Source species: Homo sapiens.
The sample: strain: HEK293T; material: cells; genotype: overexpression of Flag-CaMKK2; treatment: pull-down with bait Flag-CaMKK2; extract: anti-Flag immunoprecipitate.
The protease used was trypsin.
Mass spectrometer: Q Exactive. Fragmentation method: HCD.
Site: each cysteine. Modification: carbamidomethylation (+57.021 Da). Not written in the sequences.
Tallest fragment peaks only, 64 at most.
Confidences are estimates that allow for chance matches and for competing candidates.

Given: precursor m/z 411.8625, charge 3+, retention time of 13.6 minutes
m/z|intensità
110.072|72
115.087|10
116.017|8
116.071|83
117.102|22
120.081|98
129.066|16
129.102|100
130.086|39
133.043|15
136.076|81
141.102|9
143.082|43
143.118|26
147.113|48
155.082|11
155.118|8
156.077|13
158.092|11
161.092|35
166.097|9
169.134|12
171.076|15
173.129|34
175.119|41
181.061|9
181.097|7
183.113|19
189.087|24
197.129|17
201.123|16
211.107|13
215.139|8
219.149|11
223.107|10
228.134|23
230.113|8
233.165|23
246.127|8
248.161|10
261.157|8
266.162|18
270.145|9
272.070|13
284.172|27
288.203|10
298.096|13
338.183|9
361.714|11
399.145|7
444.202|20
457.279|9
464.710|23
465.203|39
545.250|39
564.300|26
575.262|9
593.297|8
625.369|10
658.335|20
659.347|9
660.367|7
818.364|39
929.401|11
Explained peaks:
- 110.072: imm(H)
- 129.102: y1-H2O
- 130.086: y1-NH3
- 133.043: imm(C(cam))
- 147.113: y1
- 161.092: a2
- 171.076: b2-H2O
- 189.087: b2
- 266.162: y2-H2O
- 270.145: b3-H2O
- 284.172: y2
- 399.145: internal TCH
- 444.202: y3
- 464.710: y7-H2O 2+
- 465.203: y7-NH3 2+
- 545.250: y4
- 658.335: y5
- 818.364: y6
- 929.401: y7-NH3
Peptide: STVQCLTCHK - 99%
Modifications: only the fixed ones
Monoisotopic mass: 1232.5642 Da
Precursor mass error: +1.2 ppm
Explained intensity: 41%
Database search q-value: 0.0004
Organism: Homo sapiens
Order taken from the database: S1-T2, V3-Q4